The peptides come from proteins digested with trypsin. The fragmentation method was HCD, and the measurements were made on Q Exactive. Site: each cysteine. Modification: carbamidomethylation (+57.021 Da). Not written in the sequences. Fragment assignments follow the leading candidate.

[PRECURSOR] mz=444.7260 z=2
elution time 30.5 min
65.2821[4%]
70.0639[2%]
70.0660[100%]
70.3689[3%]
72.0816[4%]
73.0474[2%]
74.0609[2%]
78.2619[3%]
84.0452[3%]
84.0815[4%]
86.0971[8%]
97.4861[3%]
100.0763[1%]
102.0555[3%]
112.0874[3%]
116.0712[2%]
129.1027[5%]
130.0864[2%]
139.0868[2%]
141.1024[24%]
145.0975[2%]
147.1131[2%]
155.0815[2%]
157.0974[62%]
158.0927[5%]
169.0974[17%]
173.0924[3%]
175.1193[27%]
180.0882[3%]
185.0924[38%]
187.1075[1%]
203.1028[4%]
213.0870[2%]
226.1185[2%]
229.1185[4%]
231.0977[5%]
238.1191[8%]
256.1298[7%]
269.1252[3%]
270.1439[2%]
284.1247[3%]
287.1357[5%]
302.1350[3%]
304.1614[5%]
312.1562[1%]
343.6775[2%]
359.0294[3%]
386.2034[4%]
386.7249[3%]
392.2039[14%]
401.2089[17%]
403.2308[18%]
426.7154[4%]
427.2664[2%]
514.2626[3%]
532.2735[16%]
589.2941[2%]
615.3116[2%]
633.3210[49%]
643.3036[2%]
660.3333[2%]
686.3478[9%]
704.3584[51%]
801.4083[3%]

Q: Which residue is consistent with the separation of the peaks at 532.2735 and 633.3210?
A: The distance between the peaks is 101.0475, which fits the residue mass of threonine (T), 101.0477.

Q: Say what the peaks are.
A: 175.1193 [y1 +R] | 304.1614 [y2 +E] | 403.2308 [y3 +V] | 532.2735 [y4 +E] | 633.3210 [y5 +T] | 704.3584 [y6 +A] | 801.4083 [y7 +P] | 401.2089 [y7++] | 185.0924 [b2 +SP] | 256.1298 [b3 +A] | 158.0927 [y1-NH3] | 287.1357 [y2-NH3] | 386.2034 [y3-NH3] | 514.2626 [y4-H2O] | 615.3116 [y5-H2O] | 686.3478 [y6-H2O] | 343.6775 [y6-H2O++] | 392.2039 [y7-H2O++] | 238.1191 [b3-H2O] | 157.0974 [a2] | 141.1024 [int PA-CO] | 145.0975 [int AT-CO] | 155.0815 [int AT-H2O] | 169.0974 [int PA] | 173.0924 [int AT] | 203.1028 [int TE-CO] | 213.0870 [int TE-H2O] | 229.1185 [int EV] | 231.0977 [int TE] | 270.1439 [int PAT] | 284.1247 [int ATE-H2O] | 302.1350 [int ATE] | 70.0660 [immonium P] | 72.0816 [immonium V] | 74.0609 [immonium T] | 84.0452 [immonium E-H2O] | 102.0555 [immonium E] | 112.0874 [immonium R-NH3]

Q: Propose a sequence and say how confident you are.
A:
- SPATEVER, probability 0.99

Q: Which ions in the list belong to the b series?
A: b2 and b3.

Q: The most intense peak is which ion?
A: m/z 70.0660: immonium P, the immonium ion of proline.

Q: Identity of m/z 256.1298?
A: What appears at m/z 256.1298 is b3, namely the first 3 residues (SPA), charge 1+.